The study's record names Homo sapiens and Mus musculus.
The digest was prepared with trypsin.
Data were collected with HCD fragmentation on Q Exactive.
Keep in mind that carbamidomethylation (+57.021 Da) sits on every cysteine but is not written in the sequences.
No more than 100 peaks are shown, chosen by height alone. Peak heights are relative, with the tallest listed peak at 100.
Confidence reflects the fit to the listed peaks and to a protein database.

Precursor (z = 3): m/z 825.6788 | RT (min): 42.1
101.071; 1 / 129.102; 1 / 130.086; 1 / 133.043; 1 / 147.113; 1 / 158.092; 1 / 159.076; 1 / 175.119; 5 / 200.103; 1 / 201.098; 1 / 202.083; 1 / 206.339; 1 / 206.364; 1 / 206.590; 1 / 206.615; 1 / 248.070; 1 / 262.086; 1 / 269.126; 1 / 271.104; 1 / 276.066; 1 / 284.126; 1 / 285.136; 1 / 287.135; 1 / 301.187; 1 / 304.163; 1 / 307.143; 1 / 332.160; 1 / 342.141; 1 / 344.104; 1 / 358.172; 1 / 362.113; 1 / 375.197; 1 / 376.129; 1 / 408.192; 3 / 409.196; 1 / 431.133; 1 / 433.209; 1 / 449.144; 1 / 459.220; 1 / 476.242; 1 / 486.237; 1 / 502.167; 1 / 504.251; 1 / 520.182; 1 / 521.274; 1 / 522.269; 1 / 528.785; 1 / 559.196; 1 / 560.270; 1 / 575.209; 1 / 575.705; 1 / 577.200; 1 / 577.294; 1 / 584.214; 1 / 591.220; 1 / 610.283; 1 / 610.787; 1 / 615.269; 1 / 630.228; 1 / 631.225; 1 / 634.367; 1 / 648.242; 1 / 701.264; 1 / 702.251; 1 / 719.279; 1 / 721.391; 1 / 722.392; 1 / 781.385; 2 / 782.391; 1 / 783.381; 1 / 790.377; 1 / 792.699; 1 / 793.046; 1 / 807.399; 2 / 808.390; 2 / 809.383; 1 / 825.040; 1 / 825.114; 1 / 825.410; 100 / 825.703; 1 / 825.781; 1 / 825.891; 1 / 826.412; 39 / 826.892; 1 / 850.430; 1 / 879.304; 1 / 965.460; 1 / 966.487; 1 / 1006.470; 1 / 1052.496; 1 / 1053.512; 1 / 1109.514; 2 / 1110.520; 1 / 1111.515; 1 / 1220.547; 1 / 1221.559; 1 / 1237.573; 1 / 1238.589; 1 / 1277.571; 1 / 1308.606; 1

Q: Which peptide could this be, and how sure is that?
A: GGSCSQAACSNSAQGSDESLITCK - almost certain, 99%

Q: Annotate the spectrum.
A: 147.113 = y1, 307.143 = y2, 408.192 = y3, 521.274 = y4, 634.367 = y5, 721.391 = y6, 850.430 = y7, 965.460 = y8, 1052.496 = y9, 1109.514 = y10, 1237.573 = y11, 1308.606 = y12, 202.083 = b3, 362.113 = b4, 449.144 = b5, 577.200 = b6, 648.242 = b7, 719.279 = b8, 879.304 = b9, 129.102 = y1-H2O, 130.086 = y1-NH3, 504.251 = y4-NH3, 1220.547 = y11-NH3, 610.283 = y11-H2O^2, 344.104 = b4-H2O, 431.133 = b5-H2O, 559.196 = b6-H2O, 630.228 = b7-H2O, 701.264 = b8-H2O, 702.251 = b8-NH3, 269.126 = int(SQA-H2O), 287.135 = int(SQA), 358.172 = int(SQAA), 376.129 = int(CSQ), 101.071 = imm Q, 133.043 = imm C(cam), 409.196 = y3+i, 610.787 = y11-H2O^2+i, 631.225 = b7-H2O+i, 722.392 = y6+i, 1110.520 = y10+i, 1111.515 = y10+2i, 1221.559 = y11-NH3+i

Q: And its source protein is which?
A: HLA class I histocompatibility antigen, C alpha chain (HLA-C, P10321, Homo sapiens), residues 342 to 365.

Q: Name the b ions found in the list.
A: b3, b4, b5, b6, b7, b8 and b9.

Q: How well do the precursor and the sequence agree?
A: m/z (calc) = 825.6775; error = +1.5 ppm.

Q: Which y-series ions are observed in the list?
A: y1, y2, y3, y4, y5, y6, y7, y8, y9, y10, y11 and y12.